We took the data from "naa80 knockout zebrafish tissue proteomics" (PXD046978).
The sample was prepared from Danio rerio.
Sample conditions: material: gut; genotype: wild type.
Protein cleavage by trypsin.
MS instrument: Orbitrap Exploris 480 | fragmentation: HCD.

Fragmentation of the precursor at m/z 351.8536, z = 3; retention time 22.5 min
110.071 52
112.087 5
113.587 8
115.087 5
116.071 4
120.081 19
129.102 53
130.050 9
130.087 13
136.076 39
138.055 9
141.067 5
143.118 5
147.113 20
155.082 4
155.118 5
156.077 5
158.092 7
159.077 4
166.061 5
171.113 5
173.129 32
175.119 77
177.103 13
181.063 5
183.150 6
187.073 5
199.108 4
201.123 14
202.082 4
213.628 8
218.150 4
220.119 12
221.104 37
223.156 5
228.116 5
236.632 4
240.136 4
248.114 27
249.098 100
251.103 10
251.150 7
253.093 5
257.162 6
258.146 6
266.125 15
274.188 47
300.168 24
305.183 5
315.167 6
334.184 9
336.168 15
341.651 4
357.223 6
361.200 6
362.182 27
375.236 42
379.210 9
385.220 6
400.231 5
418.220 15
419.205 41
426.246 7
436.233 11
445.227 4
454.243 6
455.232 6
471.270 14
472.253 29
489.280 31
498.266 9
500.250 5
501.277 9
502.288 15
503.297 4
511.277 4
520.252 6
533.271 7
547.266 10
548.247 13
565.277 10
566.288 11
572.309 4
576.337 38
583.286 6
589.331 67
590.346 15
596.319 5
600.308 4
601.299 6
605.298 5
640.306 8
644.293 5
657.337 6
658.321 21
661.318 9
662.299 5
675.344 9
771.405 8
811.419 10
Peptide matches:
1) QHLGENTVR (confident, 99%)
PTMs: none
Theoretical neutral mass: 1052.5363 Da
Explained intensity: 53%
Backbone bonds with an ion: 7 of 8
Measured neutral mass: 1052.539 Da
Peptide ends: one end was not made by the enzyme
Order taken from the database: Q1-H2
Fragment assignments: 175.12: y1+, 274.19: y2+, 375.24: y3+, 489.28: y4+, 675.34: y6+, 266.13: b2+, 379.21: b3+, 436.23: b4+, 565.28: b5+, 158.09: y1-NH3+, 257.16: y2-NH3+, 357.22: y3-H2O+, 471.27: y4-H2O+, 472.25: y4-NH3+, 236.63: y4-NH3++, 600.31: y5-H2O+, 601.30: y5-NH3+, 657.34: y6-H2O+, 658.32: y6-NH3+, 771.41: y7-NH3+, 454.24: y8-H2O++, 248.11: b2-H2O+, 249.10: b2-NH3+, 361.20: b3-H2O+, 362.18: b3-NH3+, 418.22: b4-H2O+, 419.21: b4-NH3+, 547.27: b5-H2O+, 548.25: b5-NH3+, 143.12: int LG-CO, 159.08: int GE-CO, 171.11: int LG, 173.13: int TV-CO, 187.07: int GE, 201.12: int TV, 223.16: int HL-CO, 251.15: int HL, 315.17: int NTV, 110.07: imm. H, 112.09: imm. R-NH3